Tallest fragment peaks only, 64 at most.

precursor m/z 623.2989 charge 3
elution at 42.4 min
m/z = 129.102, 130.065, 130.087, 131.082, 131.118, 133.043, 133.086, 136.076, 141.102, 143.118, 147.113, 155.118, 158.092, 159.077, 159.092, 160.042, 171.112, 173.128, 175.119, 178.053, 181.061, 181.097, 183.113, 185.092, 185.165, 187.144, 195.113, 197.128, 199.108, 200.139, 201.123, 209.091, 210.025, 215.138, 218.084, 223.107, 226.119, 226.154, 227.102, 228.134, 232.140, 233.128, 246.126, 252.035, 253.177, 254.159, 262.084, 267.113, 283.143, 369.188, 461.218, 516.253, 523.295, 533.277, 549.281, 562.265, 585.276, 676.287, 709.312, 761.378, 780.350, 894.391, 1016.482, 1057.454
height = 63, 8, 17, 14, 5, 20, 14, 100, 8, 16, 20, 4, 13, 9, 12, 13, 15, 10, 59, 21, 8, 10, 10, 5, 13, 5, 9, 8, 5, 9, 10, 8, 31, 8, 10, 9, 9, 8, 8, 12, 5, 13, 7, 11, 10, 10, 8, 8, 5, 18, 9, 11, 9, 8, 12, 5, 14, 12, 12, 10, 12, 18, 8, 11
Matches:
* VALDGQNIYNAC[Carbamidomethyl]C[Carbamidomethyl]TLR (0.90)
Matched intensity: 33%
Identified fragments: y1 175.12, y4 549.28, y5 709.31, y6 780.35, y7 894.39, y8 1057.45, b2 171.11, y1-NH3 158.09, a2 143.12, immonium C(cam) 133.04, immonium Y 136.08

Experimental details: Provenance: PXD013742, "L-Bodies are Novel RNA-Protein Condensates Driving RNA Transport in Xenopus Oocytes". Sample organism: Xenopus laevis. Sample details: material: oocyte lysate, cross-linked, size-exclusion void-volume fractions; time: stage II oocyte. Proteins were proteolysed with trypsin. Spectra were acquired on Q Exactive.